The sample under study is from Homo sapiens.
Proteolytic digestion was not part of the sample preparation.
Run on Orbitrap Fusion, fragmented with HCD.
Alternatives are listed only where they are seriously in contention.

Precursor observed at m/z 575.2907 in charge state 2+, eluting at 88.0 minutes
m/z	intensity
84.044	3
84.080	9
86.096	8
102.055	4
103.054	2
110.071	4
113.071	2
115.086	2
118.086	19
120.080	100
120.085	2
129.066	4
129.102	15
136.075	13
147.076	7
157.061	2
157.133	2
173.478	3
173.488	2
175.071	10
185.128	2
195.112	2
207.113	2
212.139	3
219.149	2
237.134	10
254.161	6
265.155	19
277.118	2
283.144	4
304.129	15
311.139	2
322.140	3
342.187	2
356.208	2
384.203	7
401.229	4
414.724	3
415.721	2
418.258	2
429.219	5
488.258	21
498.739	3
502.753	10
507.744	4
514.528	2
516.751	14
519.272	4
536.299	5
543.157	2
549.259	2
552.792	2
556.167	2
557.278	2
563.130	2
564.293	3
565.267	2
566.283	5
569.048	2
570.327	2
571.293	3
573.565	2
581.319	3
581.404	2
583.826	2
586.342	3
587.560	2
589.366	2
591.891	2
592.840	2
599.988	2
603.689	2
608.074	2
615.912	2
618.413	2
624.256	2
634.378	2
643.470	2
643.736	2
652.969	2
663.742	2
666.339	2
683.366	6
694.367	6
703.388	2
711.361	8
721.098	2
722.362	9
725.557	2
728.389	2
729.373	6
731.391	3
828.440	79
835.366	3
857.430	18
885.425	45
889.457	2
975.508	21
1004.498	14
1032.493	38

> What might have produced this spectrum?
{"SSFPRFYFV": 0.99}

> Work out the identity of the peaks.
y1 118.086, immonium F 120.080, immonium Y 136.075, a2 147.076, b2-H2O 157.061, b2 175.071, int PR 254.161, y2 265.155, int FY-CO 283.144, b3-H2O 304.129, int FY 311.139, b3 322.140, int FPR 401.229, y6++ 414.724, y7++ 488.258, b8-H2O++ 507.744, b8++ 516.751, b5-H2O 557.278, int PRFY 564.293, precursor-H2O++ 566.283, a6 694.367, int PRFYF 711.361, b6 722.362, y5 731.391, y6 828.440, a7 857.430, b7 885.425, y7 975.508, a8 1004.498, b8 1032.493

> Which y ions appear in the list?
y1, y2, y5, y6 and y7.

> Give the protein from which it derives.
Cytoplasmic dynein 1 heavy chain 1 (DYNC1H1, Q14204), residues 1624 to 1632.

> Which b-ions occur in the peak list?
b2, b3, b6, b7 and b8.

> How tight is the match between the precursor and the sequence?
The error is +1.2 ppm, given a calculated m/z of 575.2900.